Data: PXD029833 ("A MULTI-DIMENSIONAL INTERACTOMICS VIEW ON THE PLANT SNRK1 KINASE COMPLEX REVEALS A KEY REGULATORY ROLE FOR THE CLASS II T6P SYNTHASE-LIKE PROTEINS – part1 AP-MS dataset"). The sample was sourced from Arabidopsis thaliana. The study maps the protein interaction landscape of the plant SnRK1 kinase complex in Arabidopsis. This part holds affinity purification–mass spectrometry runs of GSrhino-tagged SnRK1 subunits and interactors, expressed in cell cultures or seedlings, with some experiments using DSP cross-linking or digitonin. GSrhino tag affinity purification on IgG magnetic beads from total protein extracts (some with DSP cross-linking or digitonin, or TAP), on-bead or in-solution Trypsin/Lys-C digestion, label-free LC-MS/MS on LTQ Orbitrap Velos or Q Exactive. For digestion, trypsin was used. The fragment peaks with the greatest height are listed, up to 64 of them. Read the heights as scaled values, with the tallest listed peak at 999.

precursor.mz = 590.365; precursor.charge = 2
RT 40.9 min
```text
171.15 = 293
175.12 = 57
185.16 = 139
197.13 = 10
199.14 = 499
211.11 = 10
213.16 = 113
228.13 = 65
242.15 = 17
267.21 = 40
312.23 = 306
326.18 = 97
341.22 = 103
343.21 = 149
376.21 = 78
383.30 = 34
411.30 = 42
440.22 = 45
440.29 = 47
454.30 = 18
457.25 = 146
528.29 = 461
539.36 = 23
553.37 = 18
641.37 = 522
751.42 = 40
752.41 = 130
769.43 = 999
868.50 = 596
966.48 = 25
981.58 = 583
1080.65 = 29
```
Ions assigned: 175.12 y1; 343.21 y3; 457.25 y4; 528.29 y5; 641.37 y6; 769.43 y7; 868.50 y8; 981.58 y9; 1080.65 y10; 199.14 b2; 312.23 b3; 411.30 b4; 539.36 b5; 326.18 y3-17; 440.22 y4-17; 752.41 y7-17; 171.15 a2; 383.30 a4; 185.16 internal VL-28; 213.16 internal VL; 228.13 internal VQ; 242.15 internal QI; 341.22 internal LVQ; 440.29 internal VLVQ; 454.30 internal LVQI
Possible peptides:
1. VVLVQIANPAR 99%
Chemical formula: C53H94N16O14
Monoisotopic mass: 1178.7135 Da
Bonds covered: 9 of 10
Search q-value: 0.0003
Observed mass: 1178.715 Da
Residues whose order the peaks leave open: P9-A10